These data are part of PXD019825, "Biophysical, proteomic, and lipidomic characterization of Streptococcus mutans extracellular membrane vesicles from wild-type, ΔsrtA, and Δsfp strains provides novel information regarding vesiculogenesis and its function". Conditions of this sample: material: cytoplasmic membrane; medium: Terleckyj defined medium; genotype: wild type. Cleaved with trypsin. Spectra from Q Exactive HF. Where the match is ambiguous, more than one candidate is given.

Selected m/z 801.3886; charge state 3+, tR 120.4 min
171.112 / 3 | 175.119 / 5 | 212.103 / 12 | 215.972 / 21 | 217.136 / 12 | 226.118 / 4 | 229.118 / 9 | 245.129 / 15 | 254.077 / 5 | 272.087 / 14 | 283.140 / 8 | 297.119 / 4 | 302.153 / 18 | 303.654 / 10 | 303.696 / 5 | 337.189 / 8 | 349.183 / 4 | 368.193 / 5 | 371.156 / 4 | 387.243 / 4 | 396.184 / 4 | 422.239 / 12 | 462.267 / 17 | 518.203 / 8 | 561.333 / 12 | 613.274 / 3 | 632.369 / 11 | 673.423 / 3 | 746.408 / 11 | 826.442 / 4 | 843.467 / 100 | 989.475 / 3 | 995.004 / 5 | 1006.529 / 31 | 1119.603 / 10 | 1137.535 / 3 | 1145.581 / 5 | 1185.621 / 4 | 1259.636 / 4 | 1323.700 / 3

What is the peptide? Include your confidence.
DSSVELMTTDGFLYPNAVLSSR
Est. probability: 99%
Other candidates: n/a

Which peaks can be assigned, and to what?
171.112 internal AV; 175.119 y1; 212.103 internal PN; 217.136 internal LM-CO; 229.118 internal VE; 245.129 internal LM; 272.087 b3-H2O; 283.140 internal PNA; 349.183 y3; 371.156 b4-H2O; 422.239 y8(2+); 462.267 y4; 518.203 b5; 561.333 y5; 613.274 b6-H2O; 632.369 y6; 746.408 y7; 826.442 y8-NH3; 843.467 y8; 1006.529 y9; 1119.603 y10; 1323.700 y12

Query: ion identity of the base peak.
The m/z 843.467 peak is y8, meaning the last 8 residues (PNAVLSSR), charge 1+.

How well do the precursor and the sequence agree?
Compared with the calculated m/z (801.3897), the error amounts to -1.3 ppm.

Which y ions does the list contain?
y1, y3, y4, y5, y6, y7, y8, y9, y10 and y12.